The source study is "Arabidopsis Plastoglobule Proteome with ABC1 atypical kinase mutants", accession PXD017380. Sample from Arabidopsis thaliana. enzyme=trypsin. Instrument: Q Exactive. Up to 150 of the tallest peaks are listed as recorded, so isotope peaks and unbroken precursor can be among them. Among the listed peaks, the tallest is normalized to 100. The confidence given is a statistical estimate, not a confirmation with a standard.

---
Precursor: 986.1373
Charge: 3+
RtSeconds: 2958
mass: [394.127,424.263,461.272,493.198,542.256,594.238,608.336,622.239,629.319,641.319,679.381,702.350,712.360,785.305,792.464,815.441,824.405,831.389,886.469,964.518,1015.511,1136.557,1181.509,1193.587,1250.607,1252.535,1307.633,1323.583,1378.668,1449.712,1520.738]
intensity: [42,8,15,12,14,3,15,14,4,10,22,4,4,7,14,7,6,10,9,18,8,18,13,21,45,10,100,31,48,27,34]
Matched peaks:
1307.633,y14
1378.668,y15
1250.607,y13
394.127,b3
1520.738,y17
1323.583,b12
1449.712,y16
679.381,y6
1193.587,y12
1136.557,y11
964.518,y9
608.336,y5
461.272,y4
622.239,b5
792.464,y7
1181.509,b10
493.198,b4
1252.535,b11
785.305,b6
Best candidate: DYDVEYDPLAAAIAAAGGGGDGDIAFVQSK, 99%
Calculated monoisotopic mass: 2955.3774 Da; Mass error: +4.3 ppm; Intensity explained: 85%; Backbone bonds with an ion: 19 of 29; Observed mass: 2955.390 Da; Order not fixed by the main ion series: D1-D3, D7-A10, G20-D21, G22-D23, V27-K30